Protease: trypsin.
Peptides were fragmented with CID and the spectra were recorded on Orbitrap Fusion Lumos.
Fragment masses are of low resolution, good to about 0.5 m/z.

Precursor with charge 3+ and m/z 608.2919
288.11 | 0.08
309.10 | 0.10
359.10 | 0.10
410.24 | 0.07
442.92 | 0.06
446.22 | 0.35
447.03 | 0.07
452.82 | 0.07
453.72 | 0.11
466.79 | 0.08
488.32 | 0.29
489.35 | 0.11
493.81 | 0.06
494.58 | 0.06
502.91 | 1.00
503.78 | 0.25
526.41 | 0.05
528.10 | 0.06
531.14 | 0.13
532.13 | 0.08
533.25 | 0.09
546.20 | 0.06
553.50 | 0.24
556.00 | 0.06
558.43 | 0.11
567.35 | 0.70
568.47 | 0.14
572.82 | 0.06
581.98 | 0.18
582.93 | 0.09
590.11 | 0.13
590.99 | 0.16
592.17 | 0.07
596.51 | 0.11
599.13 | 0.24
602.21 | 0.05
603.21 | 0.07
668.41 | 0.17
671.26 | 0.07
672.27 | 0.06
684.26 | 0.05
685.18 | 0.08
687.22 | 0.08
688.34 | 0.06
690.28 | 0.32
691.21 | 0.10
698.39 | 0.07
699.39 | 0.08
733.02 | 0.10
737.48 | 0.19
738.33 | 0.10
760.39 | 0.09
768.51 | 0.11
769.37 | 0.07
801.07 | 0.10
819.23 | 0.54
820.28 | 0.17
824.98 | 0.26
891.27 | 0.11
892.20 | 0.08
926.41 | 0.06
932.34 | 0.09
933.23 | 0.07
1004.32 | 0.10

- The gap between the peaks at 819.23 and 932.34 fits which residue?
  Taking the difference yields 113.11, in agreement with leucine or isoleucine (L/I), residue mass 113.08.

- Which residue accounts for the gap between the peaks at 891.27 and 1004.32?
  Delta = 113.05; match: leucine or isoleucine (L/I) (residue mass 113.08).

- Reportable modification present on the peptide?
  Yes. Modification entry: oxidation on M5.

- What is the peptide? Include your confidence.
  FRPVM(ox)DEIESDEALR
Assignment confidence: 99%

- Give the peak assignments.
  m/z 288.11: y2
m/z 359.10: y3
m/z 410.24: y7^2+
m/z 446.22: b7^2+
m/z 466.79: y8^2+
m/z 488.32: y4
m/z 489.35: y4 M+1
m/z 502.91: b8^2+
m/z 531.14: y9^2+
m/z 558.43: b9-H2O^2+
m/z 567.35: b9^2+
m/z 603.21: y5
m/z 668.41: b11^2+
m/z 690.28: y6
m/z 691.21: y6 M+1
m/z 733.02: b12^2+
m/z 760.39: y13^2+
m/z 768.51: b13^2+
m/z 819.23: y7
m/z 820.28: y7 M+1
m/z 824.98: b14^2+
m/z 891.27: b7
m/z 892.20: b7 M+1
m/z 932.34: y8
m/z 933.23: y8 M+1
m/z 1004.32: b8

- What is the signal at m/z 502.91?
  m/z 502.91 represents b8^2+, namely the first 8 residues (FRPVMDEI), charge 2+.

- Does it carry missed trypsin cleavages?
  It has none.